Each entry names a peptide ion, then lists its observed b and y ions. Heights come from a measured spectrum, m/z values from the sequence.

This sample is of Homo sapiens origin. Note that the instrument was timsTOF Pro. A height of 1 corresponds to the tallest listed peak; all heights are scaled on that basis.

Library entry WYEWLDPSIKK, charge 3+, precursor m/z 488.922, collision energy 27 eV
ion at 350.150, 1.00 [b2]
ion at 687.404, 1.00 [y6]
ion at 275.208, 0.79 [y2]
ion at 572.377, 0.79 [y5]
ion at 639.840, 0.75 [y10++]
ion at 800.488, 0.74 [y7]
ion at 388.292, 0.68 [y3]
ion at 475.324, 0.60 [y4]
ion at 479.193, 0.56 [b3]
ion at 665.272, 0.34 [b4]
ion at 986.567, 0.21 [y8]

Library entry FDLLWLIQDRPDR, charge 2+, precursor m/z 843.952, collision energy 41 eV
ion at 376.187, 1.00 [b3]
ion at 675.350, 0.88 [b5]
ion at 263.103, 0.83 [b2]
ion at 543.300, 0.66 [y4]
ion at 489.271, 0.58 [b4]
ion at 899.469, 0.53 [y7]
ion at 290.146, 0.32 [y2]
ion at 387.199, 0.26 [y3]
ion at 901.518, 0.23 [b7]
ion at 1512.785, 0.22 [b12]
ion at 1012.553, 0.20 [y8]
ion at 788.434, 0.19 [b6]
ion at 1029.577, 0.19 [b8]
ion at 658.327, 0.11 [y5]

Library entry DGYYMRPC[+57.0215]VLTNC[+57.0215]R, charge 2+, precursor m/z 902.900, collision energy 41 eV
ion at 1019.476, 1.00 [y8]
ion at 336.119, 0.67 [b3]
ion at 499.182, 0.67 [b4]
ion at 762.393, 0.67 [y6]
ion at 550.240, 0.33 [y4]
ion at 335.150, 0.24 [y2]
ion at 1043.407, 0.13 [b8]

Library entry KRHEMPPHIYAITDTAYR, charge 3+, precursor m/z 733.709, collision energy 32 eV
ion at 563.801, 1.00 [b9++]
ion at 839.426, 0.89 [y7]
ion at 507.259, 0.84 [b8++]
ion at 390.203, 0.80 [b6++]
ion at 682.345, 0.72 [b5]
ion at 779.398, 0.70 [b6]
ion at 645.332, 0.65 [b10++]
ion at 845.430, 0.54 [b14++]
ion at 680.851, 0.47 [b11++]
ion at 737.393, 0.46 [b12++]
ion at 1013.510, 0.41 [b8]
ion at 710.865, 0.37 [y12++]
ion at 759.391, 0.35 [y13++]
ion at 910.463, 0.33 [y8]
ion at 1073.526, 0.32 [y9]
ion at 625.294, 0.30 [y5]
ion at 510.267, 0.29 [y4]
ion at 1289.657, 0.29 [b10]
ion at 726.342, 0.26 [y6]
ion at 551.305, 0.21 [b4]
ion at 1186.610, 0.12 [y10]

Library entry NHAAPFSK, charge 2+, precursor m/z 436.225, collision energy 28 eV
ion at 478.266, 1.00 [y4]
ion at 394.183, 0.59 [b4]
ion at 620.340, 0.44 [y6]
ion at 252.109, 0.42 [b2]
ion at 234.145, 0.34 [y2]
ion at 549.303, 0.32 [y5]
ion at 323.146, 0.30 [b3]
ion at 381.213, 0.23 [y3]
ion at 491.236, 0.19 [b5]
ion at 638.305, 0.16 [b6]

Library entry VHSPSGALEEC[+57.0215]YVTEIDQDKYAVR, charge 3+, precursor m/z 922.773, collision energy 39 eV
ion at 324.167, 1.00 [b3]
ion at 554.293, 0.84 [y9++]
ion at 1222.076, 0.78 [y21++]
ion at 440.238, 0.68 [y7++]
ion at 880.420, 0.68 [y14++]
ion at 345.224, 0.67 [y3]
ion at 618.815, 0.63 [y10++]
ion at 715.324, 0.63 [b13++]
ion at 944.425, 0.54 [b17++]
ion at 1330.573, 0.52 [b12]
ion at 375.201, 0.49 [b8++]
ion at 508.251, 0.48 [b5]
ion at 237.135, 0.47 [b2]
ion at 994.495, 0.47 [y8]
ion at 669.338, 0.44 [y11++]
ion at 1130.034, 0.43 [y19++]
ion at 1009.462, 0.43 [y16++]
ion at 497.751, 0.38 [y8++]
ion at 1066.004, 0.38 [y17++]
ion at 508.288, 0.37 [y4]
ion at 886.912, 0.37 [b16++]
ion at 1101.523, 0.33 [y18++]
ion at 879.468, 0.32 [y7]
ion at 636.383, 0.32 [y5]
ion at 1337.670, 0.31 [y11]
ion at 878.437, 0.28 [b9]
ion at 1236.622, 0.27 [y10]
ion at 1265.592, 0.27 [y22++]
ion at 565.273, 0.23 [b6]
ion at 1167.510, 0.22 [b11]
ion at 749.394, 0.19 [b8]
ion at 1107.579, 0.18 [y9]
ion at 1130.015, 0.10 [b20++]
ion at 751.410, 0.08 [y6]
ion at 944.941, 0.08 [y15++]
ion at 1007.479, 0.08 [b10]

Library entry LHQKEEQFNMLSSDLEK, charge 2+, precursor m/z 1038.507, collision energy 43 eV
ion at 1040.516, 1.00 [b8]
ion at 765.389, 0.88 [b6]
ion at 379.209, 0.61 [b3]
ion at 251.150, 0.56 [b2]
ion at 1687.774, 0.46 [b14]
ion at 678.330, 0.42 [y6]
ion at 791.415, 0.41 [y7]
ion at 1311.625, 0.40 [y11]
ion at 893.448, 0.32 [b7]
ion at 507.304, 0.30 [b4]
ion at 591.298, 0.22 [y5]
ion at 389.239, 0.17 [y3]
ion at 1285.599, 0.17 [b10]
ion at 636.346, 0.09 [b5]
ion at 1036.498, 0.08 [y9]